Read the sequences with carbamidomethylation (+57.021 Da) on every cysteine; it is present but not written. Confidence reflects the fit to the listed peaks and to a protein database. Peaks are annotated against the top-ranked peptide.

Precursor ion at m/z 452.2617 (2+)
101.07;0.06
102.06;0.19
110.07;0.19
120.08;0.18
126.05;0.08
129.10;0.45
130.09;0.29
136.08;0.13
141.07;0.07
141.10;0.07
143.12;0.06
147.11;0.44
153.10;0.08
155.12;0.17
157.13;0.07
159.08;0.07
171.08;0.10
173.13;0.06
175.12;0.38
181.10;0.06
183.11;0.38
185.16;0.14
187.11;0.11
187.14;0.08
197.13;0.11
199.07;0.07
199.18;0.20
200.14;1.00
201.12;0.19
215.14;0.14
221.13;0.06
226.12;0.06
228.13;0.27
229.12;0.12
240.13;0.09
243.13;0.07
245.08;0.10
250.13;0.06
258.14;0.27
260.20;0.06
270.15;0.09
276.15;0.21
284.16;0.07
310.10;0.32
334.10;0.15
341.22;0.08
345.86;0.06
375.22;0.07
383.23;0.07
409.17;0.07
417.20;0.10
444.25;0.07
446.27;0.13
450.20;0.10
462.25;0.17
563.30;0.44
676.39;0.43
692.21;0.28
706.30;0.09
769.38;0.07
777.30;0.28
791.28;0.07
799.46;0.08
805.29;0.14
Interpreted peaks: 147.11 -> y1, 276.15 -> y2, 375.22 -> y3, 462.25 -> y4, 563.30 -> y5, 676.39 -> y6, 228.13 -> b2, 341.22 -> b3, 129.10 -> y1-H2O, 130.09 -> y1-NH3, 258.14 -> y2-H2O, 444.25 -> y4-H2O, 200.14 -> a2, 417.20 -> internal TSVE, 102.06 -> Imm-E
Match: NLITSVEK
Est. probability: 99%
Other candidates: none
Mods: none
Formula: C39H70N10O14
Precursor mass error: +1.7 ppm
Bond coverage: 6 of 7
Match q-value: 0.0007
Protein's organism: Homo sapiens
Measured neutral mass: 902.509 Da
Order taken from the database: N1-L2

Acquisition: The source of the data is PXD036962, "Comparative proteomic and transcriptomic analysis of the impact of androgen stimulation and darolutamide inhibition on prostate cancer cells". organism=Homo sapiens. The sample: strain: VCaP; material: prostate cancer cell line. Enzymatic digestion was performed using trypsin. Run on Q Exactive Plus, fragmented with HCD.